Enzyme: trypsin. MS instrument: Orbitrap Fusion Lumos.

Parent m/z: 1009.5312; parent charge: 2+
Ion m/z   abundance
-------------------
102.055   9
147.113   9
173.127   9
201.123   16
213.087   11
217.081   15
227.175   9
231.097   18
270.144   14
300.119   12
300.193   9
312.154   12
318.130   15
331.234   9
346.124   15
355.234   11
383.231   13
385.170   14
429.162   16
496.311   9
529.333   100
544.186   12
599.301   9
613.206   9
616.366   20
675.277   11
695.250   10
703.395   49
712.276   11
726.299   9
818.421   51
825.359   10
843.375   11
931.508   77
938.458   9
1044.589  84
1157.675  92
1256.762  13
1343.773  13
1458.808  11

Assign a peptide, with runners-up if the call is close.
  LSETEDSVIIIDSSPTALK	very high

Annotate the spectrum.
102.055 [Imm-E], 147.113 [y1], 173.127 [a2], 201.123 [b2], 213.087 [internal-ET-H2O], 217.081 [internal-SE], 227.175 [internal-II], 231.097 [internal-ET], 270.144 [internal-PTA], 300.119 [internal-SET-H2O], 300.193 [internal-SVI], 312.154 [b3-H2O], 318.130 [internal-SET], 331.234 [y3], 346.124 [internal-TED], 383.231 [internal-PTAL], 529.333 [y5], 616.366 [y6], 675.277 [b6], 703.395 [y7], 818.421 [y8], 843.375 [b8-H2O], 931.508 [y9], 1044.589 [y10], 1157.675 [y11], 1343.773 [y13], 1458.808 [y14]

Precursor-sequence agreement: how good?
A theoretical m/z of 1009.5306 puts the error at +0.6 ppm.

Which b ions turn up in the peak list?
b2 and b6.